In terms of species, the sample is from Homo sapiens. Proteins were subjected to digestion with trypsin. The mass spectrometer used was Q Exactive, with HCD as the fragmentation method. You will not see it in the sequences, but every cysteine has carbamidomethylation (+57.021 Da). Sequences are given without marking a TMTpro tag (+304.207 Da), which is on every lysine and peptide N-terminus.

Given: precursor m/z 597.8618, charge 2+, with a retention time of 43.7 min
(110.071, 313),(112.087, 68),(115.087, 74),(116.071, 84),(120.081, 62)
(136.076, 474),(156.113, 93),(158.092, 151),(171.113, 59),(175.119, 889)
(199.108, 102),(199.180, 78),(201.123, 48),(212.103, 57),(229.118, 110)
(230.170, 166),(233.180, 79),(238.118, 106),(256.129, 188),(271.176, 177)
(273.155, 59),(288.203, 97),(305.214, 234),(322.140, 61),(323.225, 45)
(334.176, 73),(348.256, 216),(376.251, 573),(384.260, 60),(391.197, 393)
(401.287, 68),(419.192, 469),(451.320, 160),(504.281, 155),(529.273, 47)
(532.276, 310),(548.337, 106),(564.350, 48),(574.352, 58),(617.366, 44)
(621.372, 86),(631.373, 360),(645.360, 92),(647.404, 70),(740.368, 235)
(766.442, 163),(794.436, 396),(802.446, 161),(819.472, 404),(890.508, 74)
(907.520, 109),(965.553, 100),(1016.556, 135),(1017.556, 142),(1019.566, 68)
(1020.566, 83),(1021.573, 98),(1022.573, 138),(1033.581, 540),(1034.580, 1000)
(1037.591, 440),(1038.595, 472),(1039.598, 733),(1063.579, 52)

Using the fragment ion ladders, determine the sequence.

Neutral precursor mass: 1193.709 Da, from m/z 597.8618 at charge 2+.

The y series is read from the C-terminus and starts from water plus a proton (19.018):
y1 175.119: +156.101 = R
y2 288.203: +113.084 = L/I
y3 401.287: +113.084 = L/I
y4 564.350: +163.063 = Y
y5 621.372: +57.022 = G
y7 819.472: +198.100 = possibly P + T
MH+ - last y ion: 375.24 = A with the terminal +304.21

b ladder (N-terminus first), start = proton (1.007):
b1 376.251: +375.244 = A with the terminal +304.21
b3 574.352: +198.101 = possibly P + T
b4 631.373: +57.021 = G
b5 794.436: +163.063 = Y
b6 907.520: +113.084 = L/I
What is left from the last b ion to MH+ less water: 269.19 = possibly L/I + R

Reading, N- to C-terminus: A<gap 198.101>GYLLR (unresolved stretches are given as masses). Leu and Ile weigh the same, so both are written L.

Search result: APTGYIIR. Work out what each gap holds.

- PT: calculated 198.100, observed 198.101
Its calculated mass is 1193.709 Da, and the precursor gives 1193.709.

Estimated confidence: 99%
Matched peaks: 175.119 y1+ +R, 288.203 y2+ +I, 401.287 y3+ +I, 564.350 y4+ +Y, 621.372 y5+ +G, 819.472 y7+ +PT, 376.251 b1+ +A, 574.352 b3+ +PT, 631.373 b4+ +G, 794.436 b5+ +Y, 907.520 b6+ +I, 158.092 y1-NH3+, 271.176 y2-NH3+, 384.260 y3-NH3+, 802.446 y7-NH3+, 348.256 a1+, 766.442 a5+, 238.118 int(PTG-H2O), 256.129 int(PTG), 322.140 int(TGY), 334.176 int(GYI), 419.192 int(PTGY), 532.276 int(PTGYI), 645.360 int(PTGYII), 112.087 Imm-R-NH3, 136.076 Imm-Y, 305.214 cleaved tag